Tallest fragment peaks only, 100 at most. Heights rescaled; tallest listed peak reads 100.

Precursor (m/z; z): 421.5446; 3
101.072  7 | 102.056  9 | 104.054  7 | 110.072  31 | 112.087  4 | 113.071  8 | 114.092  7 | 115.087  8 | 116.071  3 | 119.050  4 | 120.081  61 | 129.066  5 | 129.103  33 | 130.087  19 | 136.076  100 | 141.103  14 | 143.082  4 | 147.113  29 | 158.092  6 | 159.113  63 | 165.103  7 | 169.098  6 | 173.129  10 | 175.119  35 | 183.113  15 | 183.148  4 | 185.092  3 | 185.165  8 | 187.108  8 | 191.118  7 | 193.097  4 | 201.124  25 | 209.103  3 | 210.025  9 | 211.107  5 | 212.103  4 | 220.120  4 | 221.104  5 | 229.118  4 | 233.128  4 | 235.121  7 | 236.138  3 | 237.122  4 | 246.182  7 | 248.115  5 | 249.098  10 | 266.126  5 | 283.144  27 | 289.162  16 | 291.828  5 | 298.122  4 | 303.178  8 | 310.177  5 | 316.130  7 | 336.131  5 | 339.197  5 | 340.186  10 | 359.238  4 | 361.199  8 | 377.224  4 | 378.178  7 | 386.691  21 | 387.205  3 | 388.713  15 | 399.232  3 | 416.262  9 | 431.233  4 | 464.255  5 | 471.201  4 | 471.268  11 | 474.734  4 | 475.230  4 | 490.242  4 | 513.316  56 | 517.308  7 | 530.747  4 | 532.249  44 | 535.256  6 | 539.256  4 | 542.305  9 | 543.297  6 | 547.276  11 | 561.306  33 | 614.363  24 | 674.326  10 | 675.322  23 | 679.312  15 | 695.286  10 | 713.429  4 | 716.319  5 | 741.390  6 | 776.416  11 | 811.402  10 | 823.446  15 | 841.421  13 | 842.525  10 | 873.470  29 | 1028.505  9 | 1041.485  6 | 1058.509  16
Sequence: SVQHSYPSMVK (99%)
Modified residues: none; Backbone bonds with an ion: 9 of 10; Protein's organism: Trypanosoma brucei; Precursor neutral mass: 1261.612 Da; Residues the ladder does not order: S1-V2
Annotated peaks:
mz,ion
147.113,y1
246.182,y2
377.224,y3
464.255,y4
561.306,y5
811.402,y7
474.734,y8^2
187.108,b2
539.256,b5
129.103,y1-H2O
130.087,y1-NH3
543.297,y5-H2O
1058.509,y9-H2O
169.098,b2-H2O
159.113,a2
298.122,int PSM-H2O
316.130,int PSM
101.072,imm(Q)
104.054,imm(M)
110.072,imm(H)
136.076,imm(Y)

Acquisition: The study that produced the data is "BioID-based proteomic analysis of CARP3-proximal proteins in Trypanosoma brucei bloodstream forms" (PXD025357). Sample source (organism): Trypanosoma brucei. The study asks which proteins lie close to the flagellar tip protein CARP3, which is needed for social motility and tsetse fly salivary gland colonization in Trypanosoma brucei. Experimental condition: material: cells; time: bloodstream form. For digestion, trypsin was used. Instrument for these spectra: Q Exactive. Fragments with a clear isotope pattern were recalculated as singly charged ions.